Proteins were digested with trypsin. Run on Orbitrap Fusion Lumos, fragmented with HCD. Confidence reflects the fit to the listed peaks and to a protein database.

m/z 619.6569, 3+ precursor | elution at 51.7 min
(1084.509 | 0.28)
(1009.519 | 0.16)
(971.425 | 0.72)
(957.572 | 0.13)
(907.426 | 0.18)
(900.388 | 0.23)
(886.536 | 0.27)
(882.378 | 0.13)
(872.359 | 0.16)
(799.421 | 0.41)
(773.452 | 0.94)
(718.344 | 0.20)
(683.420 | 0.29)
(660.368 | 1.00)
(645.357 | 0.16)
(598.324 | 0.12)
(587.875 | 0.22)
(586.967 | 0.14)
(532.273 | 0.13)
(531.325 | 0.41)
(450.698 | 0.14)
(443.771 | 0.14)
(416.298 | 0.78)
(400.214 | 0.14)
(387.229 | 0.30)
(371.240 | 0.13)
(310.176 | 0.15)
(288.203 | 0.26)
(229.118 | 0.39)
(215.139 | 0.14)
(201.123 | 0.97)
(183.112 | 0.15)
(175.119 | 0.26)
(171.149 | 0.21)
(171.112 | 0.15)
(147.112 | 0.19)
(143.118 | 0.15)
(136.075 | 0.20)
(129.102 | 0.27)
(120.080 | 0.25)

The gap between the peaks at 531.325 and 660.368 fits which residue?
The separation is 129.043, consistent with glutamate (E) at residue mass 129.043.

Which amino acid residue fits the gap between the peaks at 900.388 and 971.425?
Difference 71.037, in line with alanine (A) (residue mass 71.037).

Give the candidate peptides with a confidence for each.
VAM[Oxidation]DHASTAALLEDLRK
Confidence in the match: 98%
Other candidates: nothing close

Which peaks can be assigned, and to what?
[(660.368, "y5"), (201.123, "int. DL-28"), (773.452, "y6"), (416.298, "y3"), (971.425, "b10"), (531.325, "y4"), (229.118, "int. DL"), (387.229, "y6^2"), (1084.509, "b11"), (129.102, "y1-18"), (886.536, "y7"), (900.388, "b9"), (147.112, "y1"), (907.426, "b10-64"), (171.112, "b2"), (143.118, "a2"), (450.698, "b9^2"), (443.771, "y7^2"), (957.572, "y8"), (882.378, "b9-18"), (598.324, "precursor-64^3")]

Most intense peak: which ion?
mz=660.368; ion=y5; description=the last 5 residues (EDLRK), charge 1+

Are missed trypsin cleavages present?
Cleavage was missed after R16, for a total of 1.

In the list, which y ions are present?
y1, y3, y4, y5, y6, y7 and y8.